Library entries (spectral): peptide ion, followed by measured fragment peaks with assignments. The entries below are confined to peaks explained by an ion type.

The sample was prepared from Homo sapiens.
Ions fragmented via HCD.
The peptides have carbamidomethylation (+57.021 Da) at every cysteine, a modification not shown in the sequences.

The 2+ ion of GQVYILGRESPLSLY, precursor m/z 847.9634
136.076, 47 immonium Y
169.061, 19 b(2)-NH3
173.129, 39 int LS-CO
182.081, 18 y(1)
183.149, 18 int PL-CO
186.088, 100 b(2)
201.124, 40 int LS
211.145, 17 int PL
263.140, 12 int VY
277.155, 10 y(2)-H2O
280.166, 16 int SPL-H2O
285.156, 48 b(3)
295.166, 17 y(2)
298.177, 23 int SPL
314.208, 10 int LSL
448.221, 12 b(4)
533.310, 8 a(5)
544.280, 9 b(5)-NH3
561.300, 13 b(5)
592.337, 19 y(5)
600.825, 8 b(11) 2+
1016.563, 10 b(9)
1021.532, 41 y(9)
1103.588, 42 b(10)
1134.616, 34 y(10)
1247.702, 21 y(11)
1285.720, 15 a(12)
1313.722, 23 b(12)
1382.751, 10 b(13)-H2O
1383.740, 10 b(13)-NH3
1400.748, 14 b(13)
1410.767, 18 y(12)
Estimated confidence: confident, 99%

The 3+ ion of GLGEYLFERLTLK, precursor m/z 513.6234
102.055, 3 immonium E
120.081, 11 immonium F
129.102, 10 y(1)-H2O
130.086, 12 y(1)-NH3
136.076, 38 immonium Y
143.118, 100 a(2)
147.113, 18 y(1)
159.077, 6 int GE-CO
171.113, 19 b(2)
187.072, 11 int GE
228.135, 3 b(3)
242.188, 1 y(2)-H2O
249.159, 6 int YL-CO
260.197, 8 y(2)
277.155, 3 int YL
350.135, 15 int GEY
361.245, 3 y(3)
453.775, 4 y(7) 2+
463.219, 2 int LGEY
507.623, 4 parent-H2O 3+
510.318, 8 y(8) 2+
582.839, 1 y(9)-H2O 2+
591.848, 17 y(9) 2+
630.430, 4 y(5)
656.372, 4 y(10) 2+
675.872, 3 y(11)-H2O 2+
684.880, 56 y(11) 2+
742.446, 2 y(6)-NH3
759.474, 8 y(6)
888.533, 2 y(7)-H2O
889.514, 2 y(7)-NH3
906.540, 23 y(7)
1002.591, 1 y(8)-NH3
1019.626, 11 y(8)
1065.545, 2 b(9)
1178.617, 1 b(10)
1182.686, 4 y(9)
Estimated confidence: confident, 99%

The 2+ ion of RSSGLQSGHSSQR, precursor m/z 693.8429
110.071, 21 immonium H
112.087, 5 immonium R-NH3
157.108, 12 y(1)-H2O
158.092, 2 y(1)-NH3
175.119, 24 y(1)
216.098, 5 int QS
303.176, 2 y(2)
455.728, 2 b(9) 2+
499.242, 4 b(10) 2+
533.756, 4 b(11)-H2O 2+
534.251, 2 b(11)-NH3 2+
542.760, 4 b(11) 2+
598.277, 5 b(12)-NH3 2+
606.792, 4 b(12) 2+
615.794, 6 y(12) 2+
629.343, 6 b(6)
671.323, 6 y(6)
684.840, 27 parent-H2O 2+
685.333, 100 parent-NH3 2+
758.352, 4 y(7)
773.390, 4 b(8)
886.414, 2 y(8)
910.446, 5 b(9)
1056.503, 2 y(10)
1143.542, 4 y(11)
1184.580, 5 a(12)
1212.573, 6 b(12)
1213.561, 6 y(12)-NH3
1230.586, 12 y(12)
Estimated confidence: confident, 99%

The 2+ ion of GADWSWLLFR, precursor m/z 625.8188
120.081, 2 immonium F
129.066, 13 b(2)
158.094, 2 y(1)-NH3
159.092, 53 immonium W
175.119, 19 y(1)
244.093, 17 b(3)
246.124, 2 int WS-CO
256.109, 4 int WS-H2O
274.119, 24 int WS
302.114, 13 int DW
305.161, 5 y(2)-NH3
322.188, 43 y(2)
369.193, 2 int SWL-H2O
371.136, 2 int DWS-H2O
387.204, 3 int SWL
389.146, 2 int DWS
402.178, 19 a(4)
402.229, 2 y(6)-H2O 2+
412.162, 3 b(4)-H2O
418.244, 3 y(3)-NH3
430.172, 8 b(4)
435.272, 45 y(3)
489.209, 3 a(5)
499.193, 4 b(5)-H2O
517.205, 8 b(5)
531.328, 1 y(4)-NH3
548.356, 52 y(4)
616.814, 3 parent-H2O 2+
685.272, 2 b(6)-H2O
703.286, 2 b(6)
717.410, 2 y(5)-NH3
734.435, 65 y(5)
798.357, 2 b(7)-H2O
803.458, 4 y(6)-H2O
821.467, 100 y(6)
1007.546, 16 y(7)
1122.574, 8 y(8)
Estimated confidence: confident, 99%

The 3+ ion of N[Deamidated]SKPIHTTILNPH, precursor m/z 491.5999
110.071, 87 immonium H
156.076, 80 y(1)
175.071, 7 a(2)
235.119, 41 y(2)-H2O
253.129, 100 y(2)
339.680, 25 b(6) 2+
367.169, 13 y(3)
431.723, 17 b(8)-H2O 2+
449.249, 9 int PIHT
457.746, 25 y(8)-H2O 2+
466.752, 24 y(8) 2+
480.257, 32 y(4)
485.595, 40 parent-H2O 3+
553.805, 15 b(10) 2+
562.815, 37 y(10)-H2O 2+
571.816, 33 y(10) 2+
593.338, 26 y(5)
610.835, 12 b(11) 2+
678.355, 13 b(6)
694.390, 21 y(6)
Estimated confidence: confident, 99%

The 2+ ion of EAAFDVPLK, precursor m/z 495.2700
120.081, 64 immonium F
129.102, 7 y(1)-H2O
130.086, 7 y(1)-NH3
147.113, 19 y(1)
173.092, 21 a(2)
183.076, 15 b(2)-H2O
183.149, 9 int PL-CO
191.118, 19 int AF-CO
197.128, 2 int VP
201.087, 12 b(2)
211.144, 10 int PL
219.113, 7 int AF
235.107, 2 int FD-CO
254.114, 4 b(3)-H2O
260.197, 9 y(2)
263.103, 11 int FD
272.124, 3 b(3)
312.156, 3 int DVP
334.139, 17 int AFD
339.238, 5 y(3)-H2O
357.249, 100 y(3)
359.710, 10 y(6) 2+
401.181, 6 b(4)-H2O
433.209, 2 int AFDV
456.318, 35 y(4)
516.208, 9 b(5)-H2O
571.345, 57 y(5)
718.413, 33 y(6)
789.449, 24 y(7)
860.483, 2 y(8)
Estimated confidence: confident, 99%